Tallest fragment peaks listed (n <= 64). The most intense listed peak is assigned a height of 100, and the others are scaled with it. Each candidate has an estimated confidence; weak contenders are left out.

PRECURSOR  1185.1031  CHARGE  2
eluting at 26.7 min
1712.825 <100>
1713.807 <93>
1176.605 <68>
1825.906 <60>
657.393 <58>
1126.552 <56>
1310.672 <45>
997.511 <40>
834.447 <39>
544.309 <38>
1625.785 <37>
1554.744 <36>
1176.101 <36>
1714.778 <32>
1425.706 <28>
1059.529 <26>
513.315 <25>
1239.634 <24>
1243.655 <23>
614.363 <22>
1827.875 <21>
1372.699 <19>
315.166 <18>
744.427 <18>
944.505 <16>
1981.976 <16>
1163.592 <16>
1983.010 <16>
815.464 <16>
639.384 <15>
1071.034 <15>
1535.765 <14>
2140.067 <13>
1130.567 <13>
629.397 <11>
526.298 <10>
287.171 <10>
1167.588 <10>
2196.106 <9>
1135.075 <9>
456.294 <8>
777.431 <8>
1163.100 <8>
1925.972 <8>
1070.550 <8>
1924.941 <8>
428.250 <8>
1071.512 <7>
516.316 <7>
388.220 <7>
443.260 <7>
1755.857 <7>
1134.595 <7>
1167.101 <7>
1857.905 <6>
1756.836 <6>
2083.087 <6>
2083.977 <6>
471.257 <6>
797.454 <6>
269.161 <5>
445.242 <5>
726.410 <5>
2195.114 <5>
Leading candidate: TKGTGVISAEDAIEYGYTGPALR
Probability correct: 0.99
Modifications: none
Chemical formula: C104H165N27O36
Calculated monoisotopic mass: 2368.1911 Da
Bond coverage: 20 of 22
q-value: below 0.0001
From protein: NADH-quinone oxidoreductase subunit D (nuoD, Q1D8S7)
Organism: Myxococcus xanthus
Neutral mass: 2368.192 Da
Order not shown by the fragments: P20-L22
Explained peaks: 269.161 -> b3-H2O, 287.171 -> b3, 315.166 -> internal-GTGV, 388.220 -> b4, 445.242 -> b5, 456.294 -> y4, 513.315 -> y5, 516.316 -> a6, 526.298 -> b6-H2O, 544.309 -> b6, 614.363 -> y6, 629.397 -> a7, 639.384 -> b7-H2O, 657.393 -> b7, 726.410 -> b8-H2O, 744.427 -> b8, 777.431 -> y7, 797.454 -> b9-H2O, 815.464 -> b9, 834.447 -> y8, 944.505 -> b10, 997.511 -> y9, 1059.529 -> b11, 1126.552 -> y10, 1130.567 -> b12, 1134.595 -> y22 2+, 1176.101 -> parent-H2O 2+, 1176.605 -> parent-NH3 2+, 1239.634 -> y11, 1243.655 -> b13, 1310.672 -> y12, 1372.699 -> b14, 1425.706 -> y13, 1535.765 -> b15, 1554.744 -> y14, 1625.785 -> y15, 1712.825 -> y16, 1755.857 -> b17, 1825.906 -> y17, 1981.976 -> y19, 2140.067 -> y21, 2195.114 -> b22, 2196.106 -> b22 isotope

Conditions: The specimen is from Myxococcus xanthus DK 1622. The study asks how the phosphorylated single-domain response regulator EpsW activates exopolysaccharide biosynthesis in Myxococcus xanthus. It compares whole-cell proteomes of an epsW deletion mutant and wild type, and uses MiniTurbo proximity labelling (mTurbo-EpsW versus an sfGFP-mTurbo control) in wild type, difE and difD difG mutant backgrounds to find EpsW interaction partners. Recorded for this sample: strain: DK1622 background; material: cells. The protease used was trypsin. Instrument and fragmentation method: Orbitrap Exploris 480, HCD.